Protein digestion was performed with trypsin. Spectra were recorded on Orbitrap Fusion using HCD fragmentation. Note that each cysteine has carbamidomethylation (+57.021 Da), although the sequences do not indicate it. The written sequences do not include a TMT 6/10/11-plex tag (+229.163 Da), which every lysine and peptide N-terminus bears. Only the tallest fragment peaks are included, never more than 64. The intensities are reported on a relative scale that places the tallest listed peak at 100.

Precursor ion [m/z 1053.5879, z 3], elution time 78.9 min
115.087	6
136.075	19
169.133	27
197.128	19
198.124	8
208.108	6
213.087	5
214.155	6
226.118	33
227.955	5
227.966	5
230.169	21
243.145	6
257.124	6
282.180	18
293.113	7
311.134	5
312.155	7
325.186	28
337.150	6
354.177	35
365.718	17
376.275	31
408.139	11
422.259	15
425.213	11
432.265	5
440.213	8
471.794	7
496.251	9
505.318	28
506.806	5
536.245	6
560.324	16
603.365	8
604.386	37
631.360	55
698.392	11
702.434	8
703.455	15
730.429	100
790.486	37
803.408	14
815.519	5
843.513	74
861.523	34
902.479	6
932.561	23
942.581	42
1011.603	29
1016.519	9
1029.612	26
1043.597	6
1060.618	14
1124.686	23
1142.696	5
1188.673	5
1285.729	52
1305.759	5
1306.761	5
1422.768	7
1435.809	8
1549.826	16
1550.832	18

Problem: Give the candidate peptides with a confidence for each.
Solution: TTQAVIVSIYEDPVQPQQAASVVEK (99%)

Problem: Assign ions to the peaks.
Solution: b5 (730.429), b6 (843.513), b4 (631.360), y10 (1285.729), b7 (942.581), y5 (790.486), y3 (604.386), internal-QPQ (354.177), y6 (861.523), internal-QP (226.118), y1 (376.275), b8-18 (1011.603), internal-PVQ (325.186), y2 (505.318), internal-PV-28 (169.133), b8 (1029.612), b9-18 (1124.686), y7 (932.561), cleaved tag (230.169), internal-PV (197.128), immonium Y (136.075), b12 isotope (1550.832), b12 (1549.826), b3 (560.324), y4 (703.455), y6-18^2 (422.259), y8 (1060.618), internal-PQQA (425.213), internal-YED (408.139), y11-18^2 (698.392), internal-PQQAA (496.251), internal-QP-28 (198.124), a5 (702.434), a4 (603.365), internal-DPVQ (440.213), internal-DPV (312.155), internal-YE (293.113), y8-17 (1043.597), internal-QQ (257.124), b10 isotope (1306.761), internal-DP (213.087), b10 (1305.759), a6 (815.519), b2 (432.265), b9 (1142.696), y9 (1188.673)